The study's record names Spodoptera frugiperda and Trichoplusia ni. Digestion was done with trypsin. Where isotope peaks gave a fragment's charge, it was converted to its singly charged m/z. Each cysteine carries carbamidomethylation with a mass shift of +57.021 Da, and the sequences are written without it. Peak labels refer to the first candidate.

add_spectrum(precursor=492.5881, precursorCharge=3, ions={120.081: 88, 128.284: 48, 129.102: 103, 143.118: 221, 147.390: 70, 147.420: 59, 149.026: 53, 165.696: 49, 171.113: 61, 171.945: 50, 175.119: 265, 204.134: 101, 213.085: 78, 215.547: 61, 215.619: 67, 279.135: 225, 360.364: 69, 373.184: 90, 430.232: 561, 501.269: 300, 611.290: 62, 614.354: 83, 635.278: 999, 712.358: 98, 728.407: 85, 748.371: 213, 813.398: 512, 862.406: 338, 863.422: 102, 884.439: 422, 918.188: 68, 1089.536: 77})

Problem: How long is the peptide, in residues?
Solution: Number of residues: 13.

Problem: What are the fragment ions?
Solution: 120.081 -> Imm-F, 129.102 -> y1-H2O, 204.134 -> y2, 215.619 -> y4 2+, 373.184 -> b3, 430.232 -> y4, 501.269 -> y5, 614.354 -> y6, 635.278 -> b5, 728.407 -> y7, 748.371 -> b6, 862.406 -> b7

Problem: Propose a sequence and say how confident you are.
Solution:
1) RSEFDINLAPEGK (0.99)

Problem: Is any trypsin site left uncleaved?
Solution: The number of missed sites is 1: after R1.

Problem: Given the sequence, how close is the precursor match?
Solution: The computed m/z is 492.5878; the error is therefore +0.6 ppm.

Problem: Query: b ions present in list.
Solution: b3, b5, b6 and b7.

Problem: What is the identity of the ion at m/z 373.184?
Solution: At m/z 373.184 the ion is b3, which denotes the first 3 residues (RSE), charge 1+.